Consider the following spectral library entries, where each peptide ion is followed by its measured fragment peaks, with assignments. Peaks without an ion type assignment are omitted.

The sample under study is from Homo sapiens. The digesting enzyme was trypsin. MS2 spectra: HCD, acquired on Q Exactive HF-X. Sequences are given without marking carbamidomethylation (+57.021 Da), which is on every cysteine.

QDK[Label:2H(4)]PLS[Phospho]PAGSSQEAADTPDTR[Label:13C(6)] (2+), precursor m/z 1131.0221
(282.187, 999) y2;(358.203, 136) b3-H2O;(494.267, 275) y4;(569.325, 102) b5-NH3;(595.315, 863) y5;(655.372, 107) b6-H3PO4;
(710.344, 122) y6;(781.378, 116) y7;(789.362, 153) y16-H3PO4(2+);(852.415, 161) y8;(894.432, 229) y18-H3PO4(2+);(943.421, 219) y18(2+);
(960.491, 210) y19-H3PO4(2+);(1009.481, 102) y19(2+);(1082.033, 646) parent-H3PO4(2+);(1122.026, 325) parent-H2O(2+);(1122.511, 766) parent-NH3(2+);(1196.551, 127) y11;
(1283.585, 110) y12;(1340.603, 293) y13;(1490.692, 103) y15-H2O;(1508.695, 876) y15;(1577.723, 153) y16-H3PO4;(1649.705, 138) b16-NH3;
(1787.861, 285) y18-H3PO4;(1885.833, 96) y18
Assignment confidence: 0.99

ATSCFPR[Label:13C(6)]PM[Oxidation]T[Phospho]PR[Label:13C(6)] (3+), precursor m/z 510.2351
(248.070, 52) int. SC;(261.164, 35) y2-NH3;(278.193, 999) y2;(432.750, 48) y7-H3PO4(2+);(481.738, 41) y7(2+);(506.283, 54) y8-H3PO4(2+);
(555.272, 57) y8(2+);(586.301, 76) y9-H3PO4(2+);(629.817, 253) y10-H3PO4(2+);(635.288, 31) y9(2+);(646.809, 47) y10-CH4SO(2+);(678.804, 117) y10(2+);
(680.344, 55) y11-H3PO4(2+)
Assignment confidence: 0.99

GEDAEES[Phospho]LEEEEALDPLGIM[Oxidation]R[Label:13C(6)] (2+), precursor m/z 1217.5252
(201.088, 41) int. AE;(259.093, 64) int. EE;(302.099, 76) b3;(316.115, 67) int. EDA;(328.174, 103) y2;(373.135, 45) b4;
(434.282, 86) y4-CH4SO;(498.282, 200) y4;(502.181, 44) b5;(631.222, 41) b6;(644.420, 414) y6-CH4SO;(708.418, 999) y6;
(759.447, 138) y7-CH4SO;(813.333, 124) b8-H3PO4;(823.447, 309) y7;(872.537, 49) y8-CH4SO;(936.535, 153) y8;(942.372, 161) b9-H3PO4;
(943.571, 97) y9-CH4SO;(1007.567, 195) y9;(1071.411, 77) b10-H3PO4;(1072.614, 62) y10-CH4SO;(1136.623, 117) y10;(1201.651, 62) y11-CH4SO;
(1265.657, 118) y11;(1394.699, 163) y12;(1523.745, 146) y13;(1628.642, 60) b15-H3PO4;(1705.833, 42) y15-H3PO4;(1834.893, 76) y16-H3PO4
Assignment confidence: 0.99